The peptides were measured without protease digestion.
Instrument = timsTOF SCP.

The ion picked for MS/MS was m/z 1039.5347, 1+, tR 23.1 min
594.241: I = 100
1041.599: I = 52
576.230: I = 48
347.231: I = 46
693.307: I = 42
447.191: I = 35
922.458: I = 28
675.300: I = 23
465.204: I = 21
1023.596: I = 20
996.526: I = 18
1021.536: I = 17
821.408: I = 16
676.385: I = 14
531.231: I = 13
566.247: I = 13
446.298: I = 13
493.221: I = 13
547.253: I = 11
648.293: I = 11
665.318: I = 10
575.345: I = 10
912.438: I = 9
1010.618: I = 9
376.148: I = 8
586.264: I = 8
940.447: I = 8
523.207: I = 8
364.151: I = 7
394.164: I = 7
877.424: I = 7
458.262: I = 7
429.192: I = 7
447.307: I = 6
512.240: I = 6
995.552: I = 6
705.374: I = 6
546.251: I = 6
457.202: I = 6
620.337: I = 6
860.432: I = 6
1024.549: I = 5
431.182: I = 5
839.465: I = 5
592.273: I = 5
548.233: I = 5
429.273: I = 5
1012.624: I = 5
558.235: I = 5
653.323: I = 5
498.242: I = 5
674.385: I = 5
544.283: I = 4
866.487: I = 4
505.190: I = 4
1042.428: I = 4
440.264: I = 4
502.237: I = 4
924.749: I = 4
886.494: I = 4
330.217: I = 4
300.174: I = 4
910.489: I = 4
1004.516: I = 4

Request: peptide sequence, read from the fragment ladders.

Neutral precursor mass: 1038.527 Da, from m/z 1039.5347 at charge 1+.

The y ions, taken from the C-terminus, build up from water plus a proton (19.018):
y? 347.231: +328.213 = a gap, not read here
y? 446.298: +99.067 = V
y? 575.345: +129.047 = E
y? 676.385: +101.040 = T
y? 839.465: +163.080 = Y
From the final y ion to the whole peptide (MH+): 200.07 = a gap (could be A + E, or C + P, in either order)

With a proton (1.007) as the starting point, the b ladder from the N-terminus reads:
b? 364.151: +363.144 = a gap, not read here
b? 465.204: +101.053 = T
b? 594.241: +129.037 = E
b? 693.307: +99.066 = V
b? 821.408: +128.101 = K
b? 922.458: +101.050 = T
From the end of the b ladder to the whole peptide (MH+, less water): 99.07 = V

Partial sequence: <gap 200.07>YTEVKTV.

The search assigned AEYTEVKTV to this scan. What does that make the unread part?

200.07 Da is AE, whose residues add up to 200.080.
Total: 1038.523 Da calculated, 1038.527 Da from the precursor.

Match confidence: 99%
Assignments:
- 347.231: y3
- 446.298: y4
- 575.345: y5
- 676.385: y6
- 839.465: y7
- 364.151: b3
- 465.204: b4
- 594.241: b5
- 693.307: b6
- 821.408: b7
- 922.458: b8
- 429.273: y4-NH3
- 447.191: b4-H2O
- 576.230: b5-H2O
- 675.300: b6-H2O
- 566.247: a5
- 665.318: a6
- 1021.536: precursor-H2O
- 376.148: EYT-H2O internal
- 394.164: EYT internal
- 458.262: TEVK internal
- 523.207: EYTE internal
- 447.307: y4 M+1